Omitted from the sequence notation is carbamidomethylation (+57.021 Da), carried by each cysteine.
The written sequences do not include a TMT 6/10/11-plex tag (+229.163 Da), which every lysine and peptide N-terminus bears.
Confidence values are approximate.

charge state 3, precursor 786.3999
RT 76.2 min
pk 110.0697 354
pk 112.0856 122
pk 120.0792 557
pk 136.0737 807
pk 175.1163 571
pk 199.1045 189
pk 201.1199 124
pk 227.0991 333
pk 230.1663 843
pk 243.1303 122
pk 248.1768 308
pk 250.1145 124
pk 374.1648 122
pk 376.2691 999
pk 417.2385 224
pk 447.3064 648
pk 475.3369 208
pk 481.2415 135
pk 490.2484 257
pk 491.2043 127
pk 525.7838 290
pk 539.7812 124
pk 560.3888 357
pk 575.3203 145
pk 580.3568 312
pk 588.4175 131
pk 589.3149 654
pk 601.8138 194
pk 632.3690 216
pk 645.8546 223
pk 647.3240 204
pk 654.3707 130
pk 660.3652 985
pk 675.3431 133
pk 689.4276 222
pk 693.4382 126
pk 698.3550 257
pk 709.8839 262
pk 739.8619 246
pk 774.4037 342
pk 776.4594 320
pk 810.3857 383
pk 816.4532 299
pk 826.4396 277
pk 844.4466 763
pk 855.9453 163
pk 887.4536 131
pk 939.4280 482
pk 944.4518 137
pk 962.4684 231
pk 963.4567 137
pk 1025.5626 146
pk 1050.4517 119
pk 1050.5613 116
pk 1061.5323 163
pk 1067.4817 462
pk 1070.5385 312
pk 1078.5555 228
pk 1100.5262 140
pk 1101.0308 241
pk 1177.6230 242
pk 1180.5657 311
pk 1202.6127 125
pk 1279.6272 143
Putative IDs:
1. AEREYTVVLQEYTELER (confident, 99%)
PTMs: only the fixed ones
Elemental formula: C101[13C]4H166N25[15N]O35
Theoretical neutral mass: 2356.2113 Da
Precursor mass error: -14.2 ppm
Intensity explained: 42%
Measured neutral mass: 2356.178 Da
Order taken from the database: A1-T6, T13-E14, L15-E16
Peak identities:
imm. R-NH3	112.0856
imm. Y	136.0737
y1	175.1163
intact tag	230.1663
y3	417.2385
b6-H2O(2+)	481.2415
b6(2+)	490.2484
b7(2+)	539.7812
b8(2+)	589.3149
b9(2+)	645.8546
y5	647.3240
b4-NH3	698.3550
b10(2+)	709.8839
b11(2+)	774.4037
y6	810.3857
y7	939.4280
b6-NH3	962.4684
y8-NH3	1050.4517
a7	1050.5613
b7-NH3	1061.5323
y8	1067.4817
b7	1078.5555
b8	1177.6230
y9	1180.5657
y10	1279.6272

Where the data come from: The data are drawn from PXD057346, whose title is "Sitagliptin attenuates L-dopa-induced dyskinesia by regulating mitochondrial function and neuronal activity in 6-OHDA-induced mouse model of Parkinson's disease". The origin of the sample is Mus musculus. Recorded for this sample: run type: fraction series; material: striatum; mixed conditions: vehicle + L-dopa and sitagliptin + L-dopa; fraction: fraction 05. Enzymatic digestion was performed using trypsin. MS2 spectra: HCD, acquired on Orbitrap Exploris 240.